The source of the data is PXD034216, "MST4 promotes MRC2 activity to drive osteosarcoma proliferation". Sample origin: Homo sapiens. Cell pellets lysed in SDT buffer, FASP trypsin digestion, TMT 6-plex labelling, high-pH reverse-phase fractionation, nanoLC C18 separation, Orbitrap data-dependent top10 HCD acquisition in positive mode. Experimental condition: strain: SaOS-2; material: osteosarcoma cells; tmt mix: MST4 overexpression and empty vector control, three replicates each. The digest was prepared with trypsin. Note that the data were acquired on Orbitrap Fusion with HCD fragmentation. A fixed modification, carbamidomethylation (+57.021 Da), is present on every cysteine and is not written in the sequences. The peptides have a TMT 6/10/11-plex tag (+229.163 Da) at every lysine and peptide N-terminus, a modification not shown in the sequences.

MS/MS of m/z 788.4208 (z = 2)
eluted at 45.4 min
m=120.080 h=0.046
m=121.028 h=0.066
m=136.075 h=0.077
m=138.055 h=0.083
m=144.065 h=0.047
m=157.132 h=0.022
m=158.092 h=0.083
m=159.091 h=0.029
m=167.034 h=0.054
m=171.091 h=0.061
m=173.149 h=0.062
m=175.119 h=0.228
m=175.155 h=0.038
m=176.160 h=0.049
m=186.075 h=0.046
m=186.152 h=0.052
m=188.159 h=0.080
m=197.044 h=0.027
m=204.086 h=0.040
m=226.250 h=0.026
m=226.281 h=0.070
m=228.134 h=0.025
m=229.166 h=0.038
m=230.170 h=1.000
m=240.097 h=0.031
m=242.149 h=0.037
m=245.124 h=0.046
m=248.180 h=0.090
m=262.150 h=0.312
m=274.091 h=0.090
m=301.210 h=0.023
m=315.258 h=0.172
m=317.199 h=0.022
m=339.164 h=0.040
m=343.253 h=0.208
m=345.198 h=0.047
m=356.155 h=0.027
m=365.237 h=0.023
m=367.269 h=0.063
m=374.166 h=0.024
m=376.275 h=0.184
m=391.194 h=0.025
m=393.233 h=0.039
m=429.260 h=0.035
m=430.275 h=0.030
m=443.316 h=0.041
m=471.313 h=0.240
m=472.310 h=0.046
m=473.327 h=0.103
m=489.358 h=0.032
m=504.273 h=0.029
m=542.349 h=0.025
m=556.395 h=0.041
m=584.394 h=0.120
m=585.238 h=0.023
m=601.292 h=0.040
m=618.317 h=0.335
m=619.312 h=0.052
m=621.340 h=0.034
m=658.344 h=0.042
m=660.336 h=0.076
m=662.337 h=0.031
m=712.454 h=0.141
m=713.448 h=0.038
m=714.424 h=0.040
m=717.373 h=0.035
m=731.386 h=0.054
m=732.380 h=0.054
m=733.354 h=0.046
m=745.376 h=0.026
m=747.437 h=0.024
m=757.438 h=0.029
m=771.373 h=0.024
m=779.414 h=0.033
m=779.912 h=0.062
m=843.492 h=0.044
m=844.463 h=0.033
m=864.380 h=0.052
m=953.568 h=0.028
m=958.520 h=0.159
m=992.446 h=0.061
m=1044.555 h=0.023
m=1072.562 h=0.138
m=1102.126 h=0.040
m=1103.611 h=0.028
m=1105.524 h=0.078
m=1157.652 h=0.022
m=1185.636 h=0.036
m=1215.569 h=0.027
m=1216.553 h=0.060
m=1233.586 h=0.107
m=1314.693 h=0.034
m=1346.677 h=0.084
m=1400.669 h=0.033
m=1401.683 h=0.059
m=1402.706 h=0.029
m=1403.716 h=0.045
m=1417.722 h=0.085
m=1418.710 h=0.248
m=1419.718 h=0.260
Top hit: LQLQMDNLESR
Probability correct: 0.99
PTMs: only the fixed ones; Error: -1.2 ppm; Cleavages seen: 10 of 10; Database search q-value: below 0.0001
Assigned peaks:
mz,ion
158.092,y(1)-17
175.119,y(1)
230.170,tag ion
245.124,y(2)-17
262.150,y(2)
315.258,a(1)
343.253,b(1)
374.166,y(3)-17
391.194,y(3)
443.316,a(2)
471.313,b(2)
504.273,y(4)
556.395,a(3)
584.394,b(3)
601.292,y(5)-17
618.317,y(5)
712.454,b(4)
733.354,y(6)
779.414,p-18^2
779.912,p-17^2
843.492,b(5)
864.380,y(7)
958.520,b(6)
992.446,y(8)
1072.562,b(7)
1105.524,y(9)
1157.652,a(8)
1185.636,b(8)
1215.569,y(10)-18
1216.553,y(10)-17
1233.586,y(10)
1314.693,b(9)